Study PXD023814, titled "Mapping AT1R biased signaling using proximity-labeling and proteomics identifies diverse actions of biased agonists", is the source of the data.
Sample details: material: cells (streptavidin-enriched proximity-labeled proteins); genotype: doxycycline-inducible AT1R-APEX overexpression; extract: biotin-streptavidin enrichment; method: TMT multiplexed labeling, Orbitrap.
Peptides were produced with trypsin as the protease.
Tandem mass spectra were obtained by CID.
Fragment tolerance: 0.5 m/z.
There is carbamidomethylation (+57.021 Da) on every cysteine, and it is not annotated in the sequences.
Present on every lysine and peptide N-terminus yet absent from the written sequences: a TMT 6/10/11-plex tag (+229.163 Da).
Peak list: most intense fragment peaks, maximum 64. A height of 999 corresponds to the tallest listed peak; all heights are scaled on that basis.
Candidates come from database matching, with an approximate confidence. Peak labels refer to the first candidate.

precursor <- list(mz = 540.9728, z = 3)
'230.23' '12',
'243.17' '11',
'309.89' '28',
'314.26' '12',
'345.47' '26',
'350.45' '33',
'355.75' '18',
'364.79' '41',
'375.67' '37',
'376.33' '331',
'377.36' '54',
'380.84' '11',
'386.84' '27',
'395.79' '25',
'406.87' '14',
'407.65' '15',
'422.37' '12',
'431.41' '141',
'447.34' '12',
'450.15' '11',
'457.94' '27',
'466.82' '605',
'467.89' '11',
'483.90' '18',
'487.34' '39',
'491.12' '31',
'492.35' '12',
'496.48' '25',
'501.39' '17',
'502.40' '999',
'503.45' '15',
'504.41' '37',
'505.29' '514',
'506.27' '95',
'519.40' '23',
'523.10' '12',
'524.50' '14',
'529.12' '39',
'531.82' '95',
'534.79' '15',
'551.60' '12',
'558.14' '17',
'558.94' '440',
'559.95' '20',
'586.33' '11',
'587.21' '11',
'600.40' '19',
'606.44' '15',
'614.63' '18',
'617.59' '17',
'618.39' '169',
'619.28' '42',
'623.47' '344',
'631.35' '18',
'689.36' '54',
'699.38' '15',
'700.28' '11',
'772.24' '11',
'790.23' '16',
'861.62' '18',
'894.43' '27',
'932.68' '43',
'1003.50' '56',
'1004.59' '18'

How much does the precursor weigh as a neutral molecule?
1619.897 Da, calculated as (m/z − 1.00728) × 3.

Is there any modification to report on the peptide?
Modifications to report: none.

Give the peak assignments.
- 376.33: y1
- 505.29: y2
- 618.39: y3
- 309.89: y3(2+)
- 689.36: y4
- 395.79: b5(2+)
- 431.41: b6(2+)
- 466.82: b7(2+)
- 1003.50: b8
- 502.40: b8(2+)
- 558.94: b9(2+)
- 623.47: b10(2+)
- 487.34: y2-H2O
- 386.84: b5-H2O(2+)
- 377.36: y1 iso1
- 506.27: y2 iso1
- 619.28: y3 iso1
- 1004.59: b8 iso1

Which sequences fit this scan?
ATVCEAAALEK
Est. probability: 99%

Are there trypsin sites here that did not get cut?
No missed cleavages.

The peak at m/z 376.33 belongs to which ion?
The peak at m/z 376.33 comes from y1, that is, the last residue (K), charge 1+.

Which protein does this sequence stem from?
Palmitoyltransferase ZDHHC18 (ZDHHC18, Q9NUE0), residues 153 to 163.

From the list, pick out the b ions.
b5, b6, b7, b8, b9 and b10.